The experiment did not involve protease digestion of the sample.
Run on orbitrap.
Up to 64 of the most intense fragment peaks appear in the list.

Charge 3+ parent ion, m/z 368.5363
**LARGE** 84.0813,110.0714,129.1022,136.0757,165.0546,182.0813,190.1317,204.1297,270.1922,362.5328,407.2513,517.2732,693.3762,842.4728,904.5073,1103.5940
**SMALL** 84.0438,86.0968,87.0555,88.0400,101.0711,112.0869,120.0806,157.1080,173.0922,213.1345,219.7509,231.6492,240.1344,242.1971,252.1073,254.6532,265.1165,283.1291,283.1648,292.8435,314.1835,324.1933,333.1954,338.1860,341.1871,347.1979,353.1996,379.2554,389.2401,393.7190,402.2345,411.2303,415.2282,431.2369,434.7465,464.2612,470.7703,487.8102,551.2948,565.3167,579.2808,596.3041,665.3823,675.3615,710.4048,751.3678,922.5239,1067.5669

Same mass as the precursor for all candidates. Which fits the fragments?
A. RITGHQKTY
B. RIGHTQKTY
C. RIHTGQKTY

Answer: C

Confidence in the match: 99%
Ion assignments:
y1 182.0813
y2 283.1291
y5 596.3041
b2 270.1922
b3 407.2513
b3++ 204.1297
b4++ 254.6532
b5 565.3167
b5++ 283.1648
b6 693.3762
b6++ 347.1979
b8 922.5239
y2-H2O 265.1165
y5-NH3 579.2808
b3-H2O 389.2401
b6-H2O 675.3615
b6-H2O++ 338.1860
b7-H2O++ 402.2345
b8-H2O 904.5073
a2 242.1971
a3 379.2554
a6 665.3823
parent-H2O+++ 362.5328
parent 1103.5940
int. GQK 314.1835
int. TGQK 415.2282
Q-NH3 immonium 84.0438
K-NH3 immonium 84.0813
L/I immonium 86.0968
Q immonium 101.0711
H immonium 110.0714
R-NH3 immonium 112.0869
Y immonium 136.0757